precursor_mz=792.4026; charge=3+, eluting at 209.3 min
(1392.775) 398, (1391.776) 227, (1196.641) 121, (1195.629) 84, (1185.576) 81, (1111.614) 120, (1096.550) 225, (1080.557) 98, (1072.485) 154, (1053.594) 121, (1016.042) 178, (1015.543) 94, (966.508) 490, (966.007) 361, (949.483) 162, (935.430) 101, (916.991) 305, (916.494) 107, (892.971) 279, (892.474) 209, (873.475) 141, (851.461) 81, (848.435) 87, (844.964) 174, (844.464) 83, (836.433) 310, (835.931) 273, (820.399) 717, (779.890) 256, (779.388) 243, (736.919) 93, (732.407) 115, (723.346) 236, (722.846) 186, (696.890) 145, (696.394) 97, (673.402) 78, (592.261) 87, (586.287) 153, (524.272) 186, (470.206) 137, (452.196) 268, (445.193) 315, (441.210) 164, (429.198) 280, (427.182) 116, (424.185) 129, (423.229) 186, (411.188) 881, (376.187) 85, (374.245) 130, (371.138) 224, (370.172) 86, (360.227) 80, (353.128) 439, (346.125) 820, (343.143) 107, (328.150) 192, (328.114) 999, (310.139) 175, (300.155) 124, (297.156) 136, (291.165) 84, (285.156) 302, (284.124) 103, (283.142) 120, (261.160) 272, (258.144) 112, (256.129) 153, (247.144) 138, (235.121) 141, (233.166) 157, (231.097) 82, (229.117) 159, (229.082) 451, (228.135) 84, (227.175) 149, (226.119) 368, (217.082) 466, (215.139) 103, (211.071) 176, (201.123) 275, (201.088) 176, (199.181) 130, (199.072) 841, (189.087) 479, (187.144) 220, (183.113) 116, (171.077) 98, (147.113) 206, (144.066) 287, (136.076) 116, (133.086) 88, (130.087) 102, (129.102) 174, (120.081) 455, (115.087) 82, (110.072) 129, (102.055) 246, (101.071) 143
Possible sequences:
1. DTEVFLILSTALHDPHYFEK (confidence 99%)
Formula: C111H163N25O33
Calculated mass: 2374.1845 Da
Share of listed intensity explained: 48%
Precursor neutral mass: 2374.186 Da
Stretches of unproven order: D1-T2, S9-A11, F18-E19
Fragment assignments: y1+ 147.113 | y3+ 423.229 | y4+ 586.287 | y5+ 723.346 | y6+ 820.399 | y7+ 935.430 | y8+ 1072.485 | y9+ 1185.576 | y12++ 722.846 | y13++ 779.388 | y14++ 835.931 | y15++ 892.474 | y16++ 966.007 | y17++ 1015.543 | b2+ 217.082 | b3+ 346.125 | b4+ 445.193 | b5+ 592.261 | y1-H2O+ 129.102 | y1-NH3+ 130.087 | y2-H2O+ 258.144 | b2-H2O+ 199.072 | b3-H2O+ 328.114 | b4-H2O+ 427.182 | a2+ 189.087 | int. VFL 360.227 | int. FLI 374.245 | int. EVF 376.187 | immonium E 102.055 | immonium H 110.072 | immonium F 120.081 | immonium Y 136.076 | y13++ M+1 779.890 | y14++ M+1 836.433 | y15++ M+1 892.971 | y16++ M+1 966.508 | y17++ M+1 1016.042

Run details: Species sampled: Homo sapiens. Experimental condition: method: Q Exactive, LC-MS/MS. For digestion, trypsin was used. The spectra were recorded with HCD fragmentation.